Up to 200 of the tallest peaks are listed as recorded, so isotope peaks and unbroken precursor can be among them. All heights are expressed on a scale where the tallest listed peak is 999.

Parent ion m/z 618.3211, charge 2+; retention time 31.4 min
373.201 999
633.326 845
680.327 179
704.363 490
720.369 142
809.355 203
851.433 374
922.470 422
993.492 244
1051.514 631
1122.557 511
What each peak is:
633.326,y5
1051.514,y9
1122.557,y10
704.363,y6
922.470,y8
851.433,y7
Proposed peptide: IAEAFAPYPEK
Probability correct: 0.99
Calculated monoisotopic mass: 1234.6234 Da | Error: +3.4 ppm | Intensity explained: 65% | Bond coverage: 6 of 10 | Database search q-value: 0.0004 | Observed mass: 1234.628 Da | Order not shown by the fragments: P7-K11

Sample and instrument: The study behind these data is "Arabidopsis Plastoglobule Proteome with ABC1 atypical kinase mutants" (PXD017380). The material is from Arabidopsis thaliana. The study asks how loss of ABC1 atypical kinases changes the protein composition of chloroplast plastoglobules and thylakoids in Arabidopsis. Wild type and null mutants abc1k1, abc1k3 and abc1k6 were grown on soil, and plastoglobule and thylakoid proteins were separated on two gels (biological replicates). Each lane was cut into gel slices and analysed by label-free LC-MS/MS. Sample conditions: strain: Col-0; time: 2.5 weeks growth; medium: soil, 16 hour photoperiod. The sample was digested using trypsin. The instrument in this experiment was Q Exactive.